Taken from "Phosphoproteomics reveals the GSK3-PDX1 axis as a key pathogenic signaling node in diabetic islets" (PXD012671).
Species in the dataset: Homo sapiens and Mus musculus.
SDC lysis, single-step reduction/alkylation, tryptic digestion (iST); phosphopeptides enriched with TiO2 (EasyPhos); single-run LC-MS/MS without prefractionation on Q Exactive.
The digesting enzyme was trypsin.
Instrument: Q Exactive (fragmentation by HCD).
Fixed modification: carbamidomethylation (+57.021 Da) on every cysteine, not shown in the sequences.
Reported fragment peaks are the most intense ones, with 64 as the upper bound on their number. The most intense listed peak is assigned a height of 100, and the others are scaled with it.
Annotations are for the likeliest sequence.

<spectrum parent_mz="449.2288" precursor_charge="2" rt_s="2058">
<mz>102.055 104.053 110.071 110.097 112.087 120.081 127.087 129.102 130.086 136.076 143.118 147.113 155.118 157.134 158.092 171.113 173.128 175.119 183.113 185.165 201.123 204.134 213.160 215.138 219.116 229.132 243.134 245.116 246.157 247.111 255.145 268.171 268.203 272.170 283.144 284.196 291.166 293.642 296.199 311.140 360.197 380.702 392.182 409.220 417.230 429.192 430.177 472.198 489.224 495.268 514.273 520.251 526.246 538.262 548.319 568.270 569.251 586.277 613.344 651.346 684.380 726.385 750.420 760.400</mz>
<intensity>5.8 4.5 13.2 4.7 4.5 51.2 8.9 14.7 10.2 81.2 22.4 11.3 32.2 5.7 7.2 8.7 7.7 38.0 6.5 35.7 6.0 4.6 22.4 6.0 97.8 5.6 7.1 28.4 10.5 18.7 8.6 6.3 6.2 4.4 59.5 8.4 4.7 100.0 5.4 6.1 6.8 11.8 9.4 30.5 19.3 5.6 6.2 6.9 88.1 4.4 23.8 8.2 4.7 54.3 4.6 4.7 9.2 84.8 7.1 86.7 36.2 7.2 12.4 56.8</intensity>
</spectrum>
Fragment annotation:
175.119 y1 +R
246.157 y2 +A
409.220 y3 +Y
538.262 y4 +E
651.346 y5 +I
750.420 y6 +V
247.111 b2 +M[Oxidation]V
360.197 b3 +I
158.092 y1-NH3
229.132 y2-NH3
520.251 y4-H2O
183.113 b2-CH4SO
296.199 b3-CH4SO
219.116 a2
417.230 precursor-CH4SO 2+
102.055 imm E
104.053 imm M
112.087 imm R-NH3
136.076 imm Y
ID: M[Oxidation]VIEYAR
Confidence in the match: fair, 70%
Competing matches: M[Oxidation]VLEYAR (speculative, 30%)
The I/L forms fit the peaks equally well.